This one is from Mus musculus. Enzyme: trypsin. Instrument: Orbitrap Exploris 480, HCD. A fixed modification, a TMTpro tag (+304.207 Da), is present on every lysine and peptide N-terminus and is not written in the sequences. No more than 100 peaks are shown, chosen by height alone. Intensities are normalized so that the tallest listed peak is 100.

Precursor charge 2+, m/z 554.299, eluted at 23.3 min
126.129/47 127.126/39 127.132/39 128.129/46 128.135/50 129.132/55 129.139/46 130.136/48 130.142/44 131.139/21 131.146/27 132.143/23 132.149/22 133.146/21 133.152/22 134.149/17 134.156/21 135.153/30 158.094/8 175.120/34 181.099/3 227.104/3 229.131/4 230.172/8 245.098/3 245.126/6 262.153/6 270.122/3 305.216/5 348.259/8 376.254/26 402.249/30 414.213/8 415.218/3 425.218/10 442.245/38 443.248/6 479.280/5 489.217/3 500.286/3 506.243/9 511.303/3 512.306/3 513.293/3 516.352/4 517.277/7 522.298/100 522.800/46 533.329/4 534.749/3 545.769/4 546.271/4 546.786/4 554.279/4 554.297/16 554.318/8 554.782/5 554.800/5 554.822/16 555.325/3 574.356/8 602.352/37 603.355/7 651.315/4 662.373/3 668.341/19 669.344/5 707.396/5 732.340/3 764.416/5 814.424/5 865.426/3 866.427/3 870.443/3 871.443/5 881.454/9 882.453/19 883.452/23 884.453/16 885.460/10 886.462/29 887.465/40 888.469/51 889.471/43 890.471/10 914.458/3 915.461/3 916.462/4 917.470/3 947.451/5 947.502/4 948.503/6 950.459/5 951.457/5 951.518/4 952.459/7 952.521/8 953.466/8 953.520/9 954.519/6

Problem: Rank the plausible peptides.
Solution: APEPM(ox)SR
Reliability: high, 95%

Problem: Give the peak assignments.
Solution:
126.129  reporter ion
127.126  reporter ion
127.132  reporter ion
128.129  reporter ion
128.135  reporter ion
129.132  reporter ion
129.139  reporter ion
130.136  reporter ion
130.142  reporter ion
131.139  reporter ion
131.146  reporter ion
132.143  reporter ion
132.149  reporter ion
133.146  reporter ion
133.152  reporter ion
134.149  reporter ion
134.156  reporter ion
135.153  reporter ion
158.094  y1-NH3+
175.120  y1+
245.126  y2-NH3+
262.153  y2+
305.216  tag ion
348.259  a1+
376.254  b1+
442.245  y4-CH4SO+
443.248  y4-CH4SO+ isotope
489.217  y4-NH3+
506.243  y4+
522.298  precursor-CH4SO++
522.800  precursor-CH4SO++ isotope
554.297  precursor++
554.800  precursor++ isotope
574.356  a3+
602.352  b3+
603.355  b3+ isotope
668.341  y6-CH4SO+
669.344  y6-CH4SO+ isotope
732.340  y6+

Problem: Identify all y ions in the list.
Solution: y1, y2, y4 and y6.

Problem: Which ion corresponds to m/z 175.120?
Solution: The ion observed at m/z 175.120 is y1+. It represents the last residue (R), charge 1+.

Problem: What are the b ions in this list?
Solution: b1 and b3.

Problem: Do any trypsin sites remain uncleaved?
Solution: Zero missed sites.